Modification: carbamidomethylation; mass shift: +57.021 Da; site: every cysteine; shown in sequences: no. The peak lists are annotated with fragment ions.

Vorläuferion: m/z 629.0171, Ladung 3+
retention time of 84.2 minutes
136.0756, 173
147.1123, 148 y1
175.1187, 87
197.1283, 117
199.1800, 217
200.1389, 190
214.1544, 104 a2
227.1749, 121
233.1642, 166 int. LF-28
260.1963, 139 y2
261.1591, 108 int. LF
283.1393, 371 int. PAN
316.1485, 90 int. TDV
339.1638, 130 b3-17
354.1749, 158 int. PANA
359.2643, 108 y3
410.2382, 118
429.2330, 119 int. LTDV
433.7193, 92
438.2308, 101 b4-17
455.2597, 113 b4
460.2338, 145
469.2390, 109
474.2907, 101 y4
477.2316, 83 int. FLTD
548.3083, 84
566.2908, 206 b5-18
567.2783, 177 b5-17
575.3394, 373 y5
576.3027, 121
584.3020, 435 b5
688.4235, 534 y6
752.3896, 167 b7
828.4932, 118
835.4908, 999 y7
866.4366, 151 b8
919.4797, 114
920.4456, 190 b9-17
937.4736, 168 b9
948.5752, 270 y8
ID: QINVEPANALFLTDVIK (99%)
Mods: none
Theoretical neutral mass: 1884.0357 Da
Intensity explained: 76%
Protein match: Enolase-phosphatase E1 (A0A7M7Q3N3)
Residues: 199-215
Residues whose order the peaks leave open: Q1-V4, P6-A7

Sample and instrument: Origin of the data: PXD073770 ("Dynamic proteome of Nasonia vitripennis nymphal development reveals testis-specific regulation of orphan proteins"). Organism: Nasonia vitripennis. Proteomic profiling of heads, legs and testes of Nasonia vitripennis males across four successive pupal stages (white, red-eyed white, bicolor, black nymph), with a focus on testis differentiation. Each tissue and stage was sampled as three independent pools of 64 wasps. The protease used was trypsin. The spectra were recorded on Q Exactive HF.